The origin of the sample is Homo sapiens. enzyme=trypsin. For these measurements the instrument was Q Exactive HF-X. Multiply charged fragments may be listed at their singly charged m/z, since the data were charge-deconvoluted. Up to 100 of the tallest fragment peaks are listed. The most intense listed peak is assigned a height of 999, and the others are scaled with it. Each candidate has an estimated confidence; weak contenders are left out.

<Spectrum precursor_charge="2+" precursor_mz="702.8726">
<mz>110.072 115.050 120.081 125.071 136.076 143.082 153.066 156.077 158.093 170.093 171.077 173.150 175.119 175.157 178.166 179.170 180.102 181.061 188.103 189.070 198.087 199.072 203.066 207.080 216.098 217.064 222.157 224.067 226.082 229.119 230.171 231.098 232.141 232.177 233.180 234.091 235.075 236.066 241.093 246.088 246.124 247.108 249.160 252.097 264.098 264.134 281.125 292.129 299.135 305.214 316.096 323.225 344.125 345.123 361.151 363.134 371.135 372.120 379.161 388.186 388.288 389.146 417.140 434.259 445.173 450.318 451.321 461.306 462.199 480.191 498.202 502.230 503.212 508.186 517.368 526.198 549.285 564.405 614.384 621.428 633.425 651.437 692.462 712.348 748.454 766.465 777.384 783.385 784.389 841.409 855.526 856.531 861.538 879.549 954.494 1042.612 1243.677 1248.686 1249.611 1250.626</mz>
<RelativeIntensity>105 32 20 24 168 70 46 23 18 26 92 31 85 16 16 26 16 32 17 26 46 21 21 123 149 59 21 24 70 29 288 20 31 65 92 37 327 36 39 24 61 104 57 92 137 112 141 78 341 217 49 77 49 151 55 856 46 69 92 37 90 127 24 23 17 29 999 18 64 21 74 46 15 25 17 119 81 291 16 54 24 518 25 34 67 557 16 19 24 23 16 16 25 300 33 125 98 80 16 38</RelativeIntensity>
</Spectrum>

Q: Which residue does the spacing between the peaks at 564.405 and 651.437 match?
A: Here the gap is 87.032, a match for serine (S) with its residue mass of 87.032.

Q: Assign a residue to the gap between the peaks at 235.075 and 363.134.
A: The gap is 128.059, which matches glutamine (Q), residue mass 128.059.

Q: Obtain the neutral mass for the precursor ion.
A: 1403.731 Da, found by subtracting 1.00728 from the m/z and multiplying the difference by 2.

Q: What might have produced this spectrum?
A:
* M(ox)SQYLDSLK(tmtpro) 0.99

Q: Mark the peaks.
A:
136.076 immonium Y
171.077 b2-CH4SO
188.103 internal-SQ-CO
198.087 internal-SQ-H2O
203.066 internal-DS
207.080 a2
216.098 internal-SQ
217.064 b2-H2O
229.119 internal-LD
235.075 b2
264.134 internal-QY-CO
292.129 internal-QY
299.135 b3-CH4SO
305.214 whole tag
345.123 b3-H2O
361.151 internal-SQY-H2O
363.134 b3
379.161 internal-SQY
451.321 y1
462.199 b4-CH4SO
498.202 a4
508.186 b4-H2O
526.198 b4
564.405 y2
633.425 y3-H2O
651.437 y3
748.454 y4-H2O
766.465 y4
861.538 y5-H2O
879.549 y5
1042.612 y6